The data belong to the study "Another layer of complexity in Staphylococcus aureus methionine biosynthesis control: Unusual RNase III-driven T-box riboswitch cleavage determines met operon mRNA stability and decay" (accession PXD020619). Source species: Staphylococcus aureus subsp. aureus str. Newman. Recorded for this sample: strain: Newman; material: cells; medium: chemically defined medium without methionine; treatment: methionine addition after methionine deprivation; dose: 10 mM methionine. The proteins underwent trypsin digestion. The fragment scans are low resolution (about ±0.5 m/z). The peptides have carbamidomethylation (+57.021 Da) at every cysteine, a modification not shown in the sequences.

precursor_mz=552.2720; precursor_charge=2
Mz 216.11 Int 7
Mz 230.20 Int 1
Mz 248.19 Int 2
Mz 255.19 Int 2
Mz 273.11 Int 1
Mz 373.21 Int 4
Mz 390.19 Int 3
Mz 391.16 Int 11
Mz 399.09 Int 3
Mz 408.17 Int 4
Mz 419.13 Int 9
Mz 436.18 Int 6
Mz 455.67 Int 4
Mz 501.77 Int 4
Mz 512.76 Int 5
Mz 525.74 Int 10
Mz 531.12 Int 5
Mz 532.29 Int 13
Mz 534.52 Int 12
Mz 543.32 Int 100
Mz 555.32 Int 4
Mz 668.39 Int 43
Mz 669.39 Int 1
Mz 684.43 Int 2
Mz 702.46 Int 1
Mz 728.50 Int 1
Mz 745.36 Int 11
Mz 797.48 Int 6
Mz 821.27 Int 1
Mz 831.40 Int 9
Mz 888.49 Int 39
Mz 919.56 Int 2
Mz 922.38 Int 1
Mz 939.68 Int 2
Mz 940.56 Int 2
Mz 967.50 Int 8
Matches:
* TNGYIGSYTK | near certain, 99%
Mods: none | Elemental formula: C49H74N12O17 | Calculated mass: 1102.5295 Da | Error: -0.0 ppm | Share of listed intensity explained: 72% | Bond coverage: 6 of 9 | Source protein: Uncharacterized protein SAV1921 (SAV1921, Q99SW6) | Taxon: Staphylococcus aureus
Peak identities: 216.11: b2, 248.19: y2, 273.11: b3, 408.17: a4, 419.13: b4-NH3, 436.18: b4, 501.77: y9 2+, 532.29: b5-NH3, 543.32: parent-H2O 2+, 555.32: y5, 668.39: y6, 669.39: y6 isotope, 831.40: y7, 888.49: y8